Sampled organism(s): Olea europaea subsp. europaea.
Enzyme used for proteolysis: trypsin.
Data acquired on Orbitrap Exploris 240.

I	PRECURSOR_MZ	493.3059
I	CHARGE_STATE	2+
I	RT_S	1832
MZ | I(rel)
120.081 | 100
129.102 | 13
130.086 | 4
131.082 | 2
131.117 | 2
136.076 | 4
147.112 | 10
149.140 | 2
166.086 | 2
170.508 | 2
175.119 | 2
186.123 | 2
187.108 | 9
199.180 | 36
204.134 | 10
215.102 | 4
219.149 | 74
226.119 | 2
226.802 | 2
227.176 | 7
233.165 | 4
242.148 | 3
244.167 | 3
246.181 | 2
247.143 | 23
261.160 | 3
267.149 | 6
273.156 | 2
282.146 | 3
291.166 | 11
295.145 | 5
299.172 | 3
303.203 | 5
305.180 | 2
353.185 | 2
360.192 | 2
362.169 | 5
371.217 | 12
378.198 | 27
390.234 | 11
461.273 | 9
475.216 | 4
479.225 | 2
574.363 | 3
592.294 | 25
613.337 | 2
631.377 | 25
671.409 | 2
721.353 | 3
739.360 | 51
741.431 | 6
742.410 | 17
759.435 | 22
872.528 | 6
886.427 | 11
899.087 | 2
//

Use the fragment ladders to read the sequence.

Given a precursor m/z of 493.3059 and a charge of 2+, the neutral mass equals 984.597 Da.

y series, read from the C-terminus, beginning at water plus a proton (19.018):
y1 147.112: +128.094 = K
y2 246.181: +99.069 = V
y3 303.203: +57.022 = G
y4 390.234: +87.031 = S
y5 461.273: +71.039 = A
y6 574.363: +113.090 = L/I
y7 631.377: +57.014 = G
y8 759.435: +128.058 = Q
y9 872.528: +113.093 = L/I
Step from the final y ion to the whole peptide (MH+): 113.08 = L/I

Answer: the peptide is LLQGLASGVK, with calculated mass 984.597 Da. Telling L from I takes more than these masses.

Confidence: confident
Annotation:
199.180 → a2
631.377 → y7
759.435 → y8
742.410 → y8-NH3
129.102 → y1-H2O
371.217 → y8-H2O^2
390.234 → y4
147.112 → y1
461.273 → y5
227.176 → b2
741.431 → y8-H2O
872.528 → y9
303.203 → y3
130.086 → y1-NH3
242.148 → GLA internal
299.172 → LQG internal
574.363 → y6
246.181 → y2